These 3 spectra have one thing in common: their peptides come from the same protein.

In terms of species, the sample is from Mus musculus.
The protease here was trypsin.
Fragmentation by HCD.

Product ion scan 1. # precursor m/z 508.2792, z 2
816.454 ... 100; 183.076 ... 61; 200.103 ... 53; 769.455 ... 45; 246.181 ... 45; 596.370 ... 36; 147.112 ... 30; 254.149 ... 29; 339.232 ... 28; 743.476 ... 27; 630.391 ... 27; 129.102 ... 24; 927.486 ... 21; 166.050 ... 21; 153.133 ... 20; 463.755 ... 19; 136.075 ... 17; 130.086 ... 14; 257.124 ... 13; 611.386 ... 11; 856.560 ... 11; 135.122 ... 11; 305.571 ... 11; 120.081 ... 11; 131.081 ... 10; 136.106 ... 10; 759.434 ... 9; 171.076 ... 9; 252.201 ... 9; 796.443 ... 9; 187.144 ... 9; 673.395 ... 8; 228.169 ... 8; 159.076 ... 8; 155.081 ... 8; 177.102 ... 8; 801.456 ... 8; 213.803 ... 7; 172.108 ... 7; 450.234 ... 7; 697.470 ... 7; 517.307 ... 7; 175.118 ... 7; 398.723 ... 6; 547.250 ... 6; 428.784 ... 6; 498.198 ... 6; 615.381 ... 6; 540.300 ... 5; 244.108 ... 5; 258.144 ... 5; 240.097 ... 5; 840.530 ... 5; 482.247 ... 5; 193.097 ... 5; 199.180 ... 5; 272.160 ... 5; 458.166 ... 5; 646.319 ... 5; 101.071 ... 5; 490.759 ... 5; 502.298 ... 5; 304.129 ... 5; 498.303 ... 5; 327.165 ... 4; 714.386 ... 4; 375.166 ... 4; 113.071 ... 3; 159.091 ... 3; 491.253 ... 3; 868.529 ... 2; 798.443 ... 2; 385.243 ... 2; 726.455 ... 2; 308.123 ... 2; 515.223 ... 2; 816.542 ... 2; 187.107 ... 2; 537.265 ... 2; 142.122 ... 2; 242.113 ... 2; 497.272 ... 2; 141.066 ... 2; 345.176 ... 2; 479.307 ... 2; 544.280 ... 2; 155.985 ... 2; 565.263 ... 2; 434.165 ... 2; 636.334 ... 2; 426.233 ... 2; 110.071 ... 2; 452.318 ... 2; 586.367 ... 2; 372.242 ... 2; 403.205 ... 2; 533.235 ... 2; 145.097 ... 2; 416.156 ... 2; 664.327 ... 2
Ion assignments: {"y1 +K(+6.02)": 153.13, "y2 +V": 252.20, "y3 +S": 339.23, "y4 +L": 452.32, "y6 +SG": 596.37, "y7 +Y": 759.43, "y8 +G": 816.45, "b2 +AQ": 200.10, "b3 +G": 257.12, "y1-H2O": 135.12, "y1-NH3": 136.11, "y8-H2O": 798.44, "y9-NH3": 927.49, "y9-H2O(2+)": 463.76, "b2-NH3": 183.08, "b3-NH3": 240.10, "a2": 172.11, "SGL internal": 258.14, "GYS internal": 308.12, "SGLS internal": 345.18, "Imm-Q": 101.07, "Imm-Y": 136.08}
Top hit: AQGYSGLSVK(+6.02)
Probability: 99%
Lower-ranked matches: none close

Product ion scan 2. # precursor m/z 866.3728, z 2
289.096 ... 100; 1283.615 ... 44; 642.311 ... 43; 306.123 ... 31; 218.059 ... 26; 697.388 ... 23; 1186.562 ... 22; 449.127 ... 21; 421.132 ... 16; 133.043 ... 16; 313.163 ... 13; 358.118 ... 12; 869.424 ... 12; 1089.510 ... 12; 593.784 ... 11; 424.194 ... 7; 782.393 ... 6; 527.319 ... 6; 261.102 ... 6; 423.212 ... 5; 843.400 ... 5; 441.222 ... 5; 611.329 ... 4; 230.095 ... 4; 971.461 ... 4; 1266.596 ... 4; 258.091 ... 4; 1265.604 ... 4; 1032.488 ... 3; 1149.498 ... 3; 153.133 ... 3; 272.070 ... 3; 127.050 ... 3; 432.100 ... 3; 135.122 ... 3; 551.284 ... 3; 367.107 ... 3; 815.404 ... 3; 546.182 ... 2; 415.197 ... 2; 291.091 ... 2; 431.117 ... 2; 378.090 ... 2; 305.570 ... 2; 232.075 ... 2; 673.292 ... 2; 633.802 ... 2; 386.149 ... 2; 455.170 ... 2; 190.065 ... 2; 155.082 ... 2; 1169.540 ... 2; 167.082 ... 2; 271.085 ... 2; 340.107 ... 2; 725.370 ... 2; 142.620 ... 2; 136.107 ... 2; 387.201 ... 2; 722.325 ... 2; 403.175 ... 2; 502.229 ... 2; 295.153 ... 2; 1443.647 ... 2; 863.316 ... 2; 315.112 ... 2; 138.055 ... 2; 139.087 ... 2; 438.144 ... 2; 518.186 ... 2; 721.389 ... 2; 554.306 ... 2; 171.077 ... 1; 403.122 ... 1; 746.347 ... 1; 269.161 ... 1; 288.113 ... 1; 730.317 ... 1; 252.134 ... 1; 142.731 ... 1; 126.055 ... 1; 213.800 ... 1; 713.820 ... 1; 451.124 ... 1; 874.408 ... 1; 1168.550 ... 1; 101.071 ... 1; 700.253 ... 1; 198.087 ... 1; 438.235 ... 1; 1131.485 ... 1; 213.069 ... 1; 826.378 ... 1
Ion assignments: {"y1 +K(+6.02)": 153.13, "y2 +C(+57.02)": 313.16, "y3 +Q": 441.22, "y4 +I": 554.31, "y5 +G": 611.33, "y6 +N": 725.37, "y7 +G": 782.39, "y8 +S": 869.42, "y9 +Y": 1032.49, "y10 +G": 1089.51, "y11 +P": 1186.56, "y11(2+)": 593.78, "y12 +P": 1283.62, "y12(2+)": 642.31, "y13 +C(+57.02)": 1443.65, "y13(2+)": 722.33, "b2 +C(+57.02)G": 218.06, "b3 +A": 289.10, "b4 +C(+57.02)": 449.13, "b5 +P": 546.18, "b7 +PG": 700.25, "b8 +Y": 863.32, "y1-H2O": 135.12, "y1-NH3": 136.11, "y2-H2O": 295.15, "y3-H2O": 423.21, "y3-NH3": 424.19, "y11-H2O": 1168.55, "y11-NH3": 1169.54, "y12-H2O": 1265.60, "y12-NH3": 1266.60, "y12-NH3(2+)": 633.80, "y13-NH3(2+)": 713.82, "b3-H2O": 271.09, "b4-H2O": 431.12, "a1": 133.04, "a2": 190.07, "a3": 261.10, "a4": 421.13, "a5": 518.19, "PG internal": 155.08, "C(+57.02)P-CO internal": 230.10, "AC(+57.02) internal": 232.08, "PPG internal": 252.13, "C(+57.02)P internal": 258.09, "GAC(+57.02)P internal": 386.15, "PPGY internal": 415.20, "PPGYS internal": 502.23, "Imm-Q": 101.07}
Top hit: C(+57.02)GAC(+57.02)PPGYSGNGIQC(+57.02)K(+6.02)
Probability: 99%
Lower-ranked matches: none close

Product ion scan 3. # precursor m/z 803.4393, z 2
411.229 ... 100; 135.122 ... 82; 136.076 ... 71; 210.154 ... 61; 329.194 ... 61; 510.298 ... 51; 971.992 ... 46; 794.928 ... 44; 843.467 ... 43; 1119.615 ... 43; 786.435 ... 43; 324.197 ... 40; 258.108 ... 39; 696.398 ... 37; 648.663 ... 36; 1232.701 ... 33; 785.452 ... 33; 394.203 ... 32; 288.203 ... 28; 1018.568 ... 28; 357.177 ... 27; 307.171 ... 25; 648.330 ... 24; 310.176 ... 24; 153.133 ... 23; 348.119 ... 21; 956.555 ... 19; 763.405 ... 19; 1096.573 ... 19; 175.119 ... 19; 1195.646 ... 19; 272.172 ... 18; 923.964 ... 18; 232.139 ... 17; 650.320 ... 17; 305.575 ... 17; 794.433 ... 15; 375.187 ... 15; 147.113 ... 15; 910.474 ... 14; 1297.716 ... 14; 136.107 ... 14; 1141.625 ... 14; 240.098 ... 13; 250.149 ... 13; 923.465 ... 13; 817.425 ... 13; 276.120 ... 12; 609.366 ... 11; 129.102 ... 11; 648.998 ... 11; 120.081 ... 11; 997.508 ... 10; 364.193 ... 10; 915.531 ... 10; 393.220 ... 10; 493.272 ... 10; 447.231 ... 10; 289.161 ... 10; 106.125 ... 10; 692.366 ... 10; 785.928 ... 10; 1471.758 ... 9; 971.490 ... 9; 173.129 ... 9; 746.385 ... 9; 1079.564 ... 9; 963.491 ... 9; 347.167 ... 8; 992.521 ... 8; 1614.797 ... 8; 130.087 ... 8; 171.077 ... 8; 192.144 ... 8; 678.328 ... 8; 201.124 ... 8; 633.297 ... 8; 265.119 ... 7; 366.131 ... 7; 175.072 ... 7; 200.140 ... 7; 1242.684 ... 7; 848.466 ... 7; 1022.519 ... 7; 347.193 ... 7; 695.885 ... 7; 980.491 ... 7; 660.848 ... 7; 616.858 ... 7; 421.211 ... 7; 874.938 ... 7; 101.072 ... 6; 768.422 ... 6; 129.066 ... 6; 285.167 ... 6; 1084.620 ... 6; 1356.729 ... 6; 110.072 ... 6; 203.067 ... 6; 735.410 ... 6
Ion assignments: {"y1 +K(+6.02)": 153.13, "y2 +G": 210.15, "y3 +N": 324.20, "y4 +S": 411.23, "y5 +V": 510.30, "y6 +V": 609.37, "y7 +S": 696.40, "y8 +F": 843.47, "y9 +I": 956.56, "y11 +GQ": 1141.63, "y12 +T": 1242.68, "y13 +N": 1356.73, "y14 +D": 1471.76, "b2 +K(+6.02)D": 250.15, "b3 +N": 364.19, "b6 +TGQ": 650.32, "b7 +I": 763.41, "b8 +F": 910.47, "b9 +S": 997.51, "b10 +V": 1096.57, "b11 +V": 1195.65, "y1-H2O": 135.12, "y1-NH3": 136.11, "y2-H2O": 192.14, "y3-NH3": 307.17, "y4-H2O": 393.22, "y4-NH3": 394.20, "y5-NH3": 493.27, "b2-H2O": 232.14, "b3-NH3": 347.17, "b4-H2O": 447.23, "b6-NH3": 633.30, "b7-NH3": 746.39, "a7": 735.41, "parent-H2O(2+)": 794.43, "parent-NH3(2+)": 794.93, "Imm-Q": 101.07, "Imm-F": 120.08}
Top hit: K(+6.02)DNTGQIFSVVSNGK(+6.02)
Probability: 99%
Lower-ranked matches: none close

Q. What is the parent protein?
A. Thrombospondin-1 (Thbs1, P35441).

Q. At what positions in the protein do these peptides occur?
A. KDNTGQIFSVVSNGK (110-124), CGACPPGYSGNGIQCK (572-587), AQGYSGLSVK (1055-1064).

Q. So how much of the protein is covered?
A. Covered residues: 41/1170 (4%).